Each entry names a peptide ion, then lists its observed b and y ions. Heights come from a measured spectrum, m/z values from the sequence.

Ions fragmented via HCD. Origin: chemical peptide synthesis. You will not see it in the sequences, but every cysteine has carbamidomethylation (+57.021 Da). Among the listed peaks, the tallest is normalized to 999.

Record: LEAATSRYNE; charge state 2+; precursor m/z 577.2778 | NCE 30
148.060 39 y1
243.134 716 b2
262.103 28 y2
314.171 247 b3
365.198 4 b7(2+)
385.208 34 b4
420.696 7 y7(2+)
425.167 11 y3
456.215 7 y8(2+)
486.256 8 b5
503.751 6 b9(2+)
520.736 5 y9(2+)
581.268 33 y4
668.300 167 y5
729.389 30 b7
769.348 362 y6
840.385 322 y7
892.452 24 b8
911.422 999 y8
1006.495 20 b9
1040.464 128 y9

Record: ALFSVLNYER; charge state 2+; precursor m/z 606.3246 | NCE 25
175.119 56 y1
185.128 423 b2
304.162 54 y2
332.197 146 b3
347.680 2 y5(2+)
397.214 36 y6(2+)
419.229 94 b4
440.730 9 y7(2+)
467.225 107 y3
514.264 396 y8(2+)
518.297 62 b5
570.806 24 y9(2+)
581.268 455 y4
631.381 24 b6
694.352 999 y5
745.424 6 b7
793.420 348 y6
880.452 760 y7
908.488 6 b8
1027.521 641 y8
1037.530 4 b9
1140.605 4 y9

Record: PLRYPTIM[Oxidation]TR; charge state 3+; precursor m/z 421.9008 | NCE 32
175.119 409 y1
184.126 76 b3(2+)
211.144 92 b2
212.105 15 y3(2+)
265.658 333 b4(2+)
268.647 49 y4(2+)
276.167 301 y2
314.184 206 b5(2+)
364.708 289 b6(2+)
367.245 428 b3
367.697 48 y6(2+)
421.250 73 b7(2+)
423.202 651 y3
449.229 9 y7(2+)
527.279 318 y8(2+)
530.309 680 b4
536.286 431 y4
583.821 999 y9(2+)
627.361 13 b5
637.334 191 y5
728.409 390 b6
734.387 82 y6
841.493 41 b7
897.450 35 y7

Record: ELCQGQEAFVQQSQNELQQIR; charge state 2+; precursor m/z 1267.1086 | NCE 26
175.119 142 y1
288.203 145 y2
416.262 359 y3
544.320 321 y4
657.404 308 y5
786.447 110 y6
845.346 111 b7
900.490 119 y7
1002.001 82 y17(2+)
1028.548 127 y8
1063.451 276 b9
1115.580 637 y9
1146.045 103 y19(2+)
1162.520 209 b10
1243.639 415 y10
1371.698 999 y11
1470.766 417 y12
1617.834 364 y13
1688.871 235 y14

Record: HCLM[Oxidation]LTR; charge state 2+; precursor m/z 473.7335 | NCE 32
175.119 342 y1
268.647 6 y4(2+)
276.167 92 y2
279.612 27 b4(2+)
298.097 999 b2
386.678 31 b6(2+)
389.251 125 y3
405.204 63 y6(2+)
411.181 110 b3
536.286 152 y4
558.216 89 b4
649.370 564 y5
671.300 45 b5
772.348 9 b6
809.401 939 y6

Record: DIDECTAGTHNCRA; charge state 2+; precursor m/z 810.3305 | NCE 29
229.118 243 b2
246.156 83 y2
344.145 404 b3
406.187 167 y3
443.701 31 y8(2+)
473.188 283 b4
494.225 97 y9(2+)
520.230 394 y4
574.240 350 y10(2+)
607.741 20 b11(2+)
633.218 70 b5
638.761 595 y11(2+)
657.289 486 y5
687.756 88 b12(2+)
696.275 950 y12(2+)
734.266 74 b6
752.817 284 y13(2+)
758.336 244 y6
765.807 204 b13(2+)
805.303 55 b7
815.358 999 y7
862.325 26 b8
886.395 661 y8
963.372 35 b9
987.443 553 y9
1100.431 97 b10
1147.473 414 y10
1214.474 55 b11
1276.516 96 y11
1374.505 46 b12
1391.543 131 y12

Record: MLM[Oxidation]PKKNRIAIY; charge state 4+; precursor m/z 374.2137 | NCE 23
182.081 999 y1
245.132 116 b2
295.165 30 y2
376.884 11 b9(3+)
392.167 36 b3
400.563 333 b10(3+)
438.258 661 b11(3+)
439.266 35 y7(2+)
454.936 268 y11(3+)
479.286 11 y4
508.281 12 b8(2+)
551.840 136 y9(2+)
564.823 13 b9(2+)
600.341 782 b10(2+)
625.358 26 y10(2+)

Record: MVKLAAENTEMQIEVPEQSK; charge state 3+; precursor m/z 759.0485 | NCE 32
147.113 43 y1
231.116 59 b2
234.145 61 y2
294.653 37 y5(2+)
344.187 53 y6(2+)
359.211 17 b3
362.203 103 y3
472.295 52 b4
479.755 20 b9(2+)
491.246 47 y4
543.332 77 b5
588.299 999 y5
614.369 41 b6
687.367 257 y6
730.368 17 b13(2+)
743.412 63 b7
816.410 278 y7
857.455 99 b8
929.494 189 y8
958.503 47 b9
1057.552 75 y9
1087.545 97 b10
1188.593 24 y10
1218.586 40 b11
1346.644 30 b12